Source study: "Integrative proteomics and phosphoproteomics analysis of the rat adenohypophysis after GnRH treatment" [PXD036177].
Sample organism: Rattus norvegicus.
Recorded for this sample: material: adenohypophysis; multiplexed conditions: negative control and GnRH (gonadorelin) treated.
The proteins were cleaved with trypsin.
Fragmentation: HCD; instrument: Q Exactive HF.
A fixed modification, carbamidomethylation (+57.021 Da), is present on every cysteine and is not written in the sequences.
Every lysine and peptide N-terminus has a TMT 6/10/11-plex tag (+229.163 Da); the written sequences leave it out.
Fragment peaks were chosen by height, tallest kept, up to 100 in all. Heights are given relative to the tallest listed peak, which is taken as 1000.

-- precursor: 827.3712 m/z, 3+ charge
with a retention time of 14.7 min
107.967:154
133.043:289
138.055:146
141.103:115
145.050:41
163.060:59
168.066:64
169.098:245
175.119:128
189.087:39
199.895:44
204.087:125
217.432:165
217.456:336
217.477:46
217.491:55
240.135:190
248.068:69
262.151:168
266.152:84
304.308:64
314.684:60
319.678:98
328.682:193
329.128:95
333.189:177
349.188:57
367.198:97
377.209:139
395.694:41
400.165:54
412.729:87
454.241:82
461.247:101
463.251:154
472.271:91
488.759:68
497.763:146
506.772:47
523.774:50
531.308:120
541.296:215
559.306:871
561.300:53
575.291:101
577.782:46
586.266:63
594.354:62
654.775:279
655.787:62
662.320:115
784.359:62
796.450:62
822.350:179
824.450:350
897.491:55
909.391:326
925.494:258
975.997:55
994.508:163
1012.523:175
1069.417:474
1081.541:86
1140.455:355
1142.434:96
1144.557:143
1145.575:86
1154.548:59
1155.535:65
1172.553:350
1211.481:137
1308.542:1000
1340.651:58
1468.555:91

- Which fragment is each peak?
  m/z 175.119: y1 +R
m/z 262.151: y2 +S
m/z 333.189: y3 +A
m/z 461.247: y4 +Q
m/z 575.291: y5 +N
m/z 662.320: y6 +S
m/z 822.350: y7 +C
m/z 909.391: y8 +S
m/z 1069.417: y9 +C
m/z 1140.455: y10 +A
m/z 1211.481: y11 +A
m/z 1308.542: y12 +P
m/z 654.775: y12++
m/z 1468.555: y13 +C
m/z 472.271: b4
m/z 559.306: b5 +S
m/z 824.450: b8 +PPA
m/z 925.494: b9 +T
m/z 1012.523: b10 +S
m/z 1172.553: b11 +C
m/z 1340.651: b13 +PA
m/z 541.296: b5-H2O
m/z 994.508: b10-H2O
m/z 1154.548: b11-H2O
m/z 531.308: a5
m/z 796.450: a8
m/z 1144.557: a11
m/z 141.103: int(PA-CO)
m/z 169.098: int(PA)
m/z 189.087: int(TS)
m/z 240.135: int(PAA)
m/z 248.068: int(SC)
m/z 266.152: int(PPA)
m/z 329.128: int(CPA)
m/z 367.198: int(PPAT)
m/z 400.165: int(CPAA)
m/z 133.043: C(cam) immonium

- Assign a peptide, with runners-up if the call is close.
  AGGGSPPATSCPAACSCSNQASR 99%

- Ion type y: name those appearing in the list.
  y1, y2, y3, y4, y5, y6, y7, y8, y9, y10, y11, y12 and y13.

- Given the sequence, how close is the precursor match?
  Calculated m/z 827.3687 implies an error of +3.1 ppm.